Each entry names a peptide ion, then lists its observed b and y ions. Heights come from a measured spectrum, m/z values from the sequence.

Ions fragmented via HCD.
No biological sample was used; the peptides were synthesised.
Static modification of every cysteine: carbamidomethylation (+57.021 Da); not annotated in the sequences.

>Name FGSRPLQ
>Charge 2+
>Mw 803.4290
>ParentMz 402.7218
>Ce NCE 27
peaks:
147.076 [16] "y1+", 205.097 [11] "b2+", 224.619 [1] "b4++", 260.160 [1] "y2+", 273.145 [2] "b5++", 292.129 [1] "b3+", 329.188 [1] "y6++", 329.687 [2] "b6++"
357.213 [6] "y3+", 448.230 [7] "b4+", 513.314 [3] "y4+", 545.283 [2] "b5+", 600.346 [35] "y5+", 657.368 [100] "y6+", 658.367 [47] "b6+"

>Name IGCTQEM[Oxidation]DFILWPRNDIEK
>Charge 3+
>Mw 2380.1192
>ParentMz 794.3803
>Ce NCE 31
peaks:
147.113 [32] "y1+", 171.113 [28] "b2+", 276.155 [18] "y2+", 331.143 [45] "b3+", 389.239 [17] "y3+", 432.191 [6] "b4+", 436.235 [15] "y7++", 504.266 [4] "y4+"
529.275 [27] "y8++", 560.250 [6] "b5+", 585.817 [16] "y9++", 618.309 [6] "y5+", 642.359 [16] "y10++", 715.893 [10] "y11++", 773.407 [30] "y12++", 774.410 [13] "y6+"
846.924 [24] "y13++", 871.463 [100] "y7+", 911.446 [54] "y14++", 975.475 [22] "y15++", 1025.999 [34] "y16++", 1057.542 [42] "y8+", 1098.423 [6] "b9+", 1106.014 [6] "y17++"
1134.525 [27] "y18++", 1170.627 [36] "y9+", 1211.507 [6] "b10+", 1283.711 [11] "y10+", 1430.779 [10] "y11+", 1545.806 [5] "y12+"

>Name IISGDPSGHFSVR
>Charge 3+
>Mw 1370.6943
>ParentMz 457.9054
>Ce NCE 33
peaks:
175.119 [8] "y1+", 227.175 [9] "b2+", 274.187 [2] "y2+", 314.207 [1] "b3+", 323.177 [5] "y5++", 351.688 [7] "y6++", 361.219 [9] "y3+", 395.204 [12] "y7++"
443.730 [100] "y8++", 501.244 [7] "y9++", 508.288 [18] "y4+", 529.754 [4] "y10++", 573.270 [24] "y11++", 629.812 [2] "y12++", 645.347 [10] "y5+", 702.368 [20] "y6+"
789.400 [24] "y7+", 886.453 [33] "y8+", 1001.480 [1] "y9+", 1058.501 [2] "y10+", 1145.533 [2] "y11+"

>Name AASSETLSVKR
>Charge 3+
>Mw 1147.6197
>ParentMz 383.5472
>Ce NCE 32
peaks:
143.081 [50] "b2+", 175.119 [45] "y1+", 230.114 [4] "b3+", 245.161 [4] "y4++", 301.703 [8] "y5++", 303.214 [16] "y2+", 352.227 [27] "y6++", 402.282 [17] "y3+"
416.748 [21] "y7++", 460.264 [42] "y8++", 489.314 [100] "y4+", 503.780 [51] "y9++", 539.299 [9] "y10++", 602.398 [60] "y5+", 703.446 [80] "y6+", 832.489 [33] "y7+"
919.521 [12] "y8+"

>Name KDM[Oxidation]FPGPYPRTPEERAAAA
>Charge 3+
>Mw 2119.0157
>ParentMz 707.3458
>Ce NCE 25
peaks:
161.092 [2] "y2+", 244.129 [6] "b2+", 391.165 [3] "b3+", 538.233 [8] "b4+", 584.807 [4] "y11++", 588.310 [7] "y6+", 603.292 [2] "b10++", 653.816 [2] "b11++"
692.307 [3] "b6+", 702.342 [26] "b12++", 714.865 [4] "y13++", 743.376 [9] "y14++", 766.864 [7] "b13++", 791.902 [100] "y15++", 814.405 [2] "y8+", 831.385 [2] "b14++"
865.436 [19] "y16++", 938.954 [19] "y17++", 952.423 [3] "b8+", 996.468 [47] "y18++"

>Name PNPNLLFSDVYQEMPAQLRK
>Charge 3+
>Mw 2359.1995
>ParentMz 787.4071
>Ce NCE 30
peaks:
147.113 [4] "y1+", 212.103 [92] "b2+", 303.214 [2] "y2+", 356.727 [18] "y6++", 416.298 [6] "y3+", 422.247 [10] "y7++", 423.199 [3] "b4+", 536.283 [12] "b5+"
544.357 [4] "y4+", 550.798 [2] "y9++", 615.394 [8] "y5+", 632.329 [17] "y10++", 649.367 [16] "b6+", 681.864 [4] "y11++", 712.446 [100] "y6+", 739.377 [3] "y12++"
782.893 [9] "y13++", 796.435 [3] "b7+", 843.487 [32] "y7+", 856.427 [25] "y14++", 912.969 [16] "y15++", 969.511 [12] "y16++", 972.530 [32] "y8+", 998.494 [14] "b9+"
1026.533 [9] "y17++", 1075.059 [46] "y18++", 1097.563 [10] "b10+", 1100.588 [25] "y9+", 1260.626 [3] "b11+", 1263.651 [22] "y10+", 1362.720 [7] "y11+", 1564.779 [7] "y13+"

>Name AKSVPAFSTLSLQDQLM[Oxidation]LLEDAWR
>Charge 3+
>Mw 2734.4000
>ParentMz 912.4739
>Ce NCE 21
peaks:
175.119 [47] "y1+", 361.198 [43] "y2+", 386.240 [50] "b4+", 432.235 [24] "y3+", 547.262 [55] "y4+", 676.305 [100] "y5+", 701.398 [30] "b7+", 767.372 [17] "y12++"
787.415 [40] "b15++", 788.430 [17] "b8+", 789.389 [65] "y6+", 843.957 [35] "b16++", 867.430 [32] "y14++", 902.473 [92] "y7+", 917.474 [46] "b17++", 974.016 [61] "b18++"
1002.562 [31] "b10+", 1018.012 [33] "y17++", 1030.558 [41] "b19++", 1049.508 [94] "y8+", 1089.594 [23] "b11+", 1095.080 [32] "b20++", 1162.593 [43] "y9+", 1175.591 [75] "y20++"
1188.112 [29] "b22++", 1405.678 [47] "y11+", 1533.737 [23] "y12+"

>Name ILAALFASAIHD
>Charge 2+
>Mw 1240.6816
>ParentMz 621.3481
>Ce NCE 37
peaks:
227.175 [63] "b2+", 271.104 [100] "y2+", 298.213 [42] "b3+", 369.250 [16] "b4+", 384.188 [18] "y3+", 455.225 [9] "y4+", 482.334 [1] "b5+", 542.257 [15] "y5+"
613.294 [19] "y6+", 760.362 [22] "y7+", 873.446 [10] "y8+", 944.484 [6] "y9+", 1015.521 [14] "y10+", 1128.605 [3] "y11+"

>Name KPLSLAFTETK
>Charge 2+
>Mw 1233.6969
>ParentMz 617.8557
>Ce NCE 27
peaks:
147.113 [23] "y1+", 226.155 [28] "b2+", 248.160 [76] "y2+", 339.239 [18] "b3+", 377.203 [6] "y3+", 426.271 [7] "b4+", 478.251 [11] "y4+", 494.279 [1] "b9++"
539.355 [13] "b5+", 544.803 [10] "b10++", 553.808 [91] "y10++", 610.392 [10] "b6+", 625.319 [17] "y5+", 696.356 [24] "y6+", 757.461 [9] "b7+", 809.440 [14] "y7+"
858.508 [6] "b8+", 896.472 [53] "y8+", 987.551 [43] "b9+", 1009.556 [47] "y9+", 1088.599 [18] "b10+", 1106.609 [100] "y10+"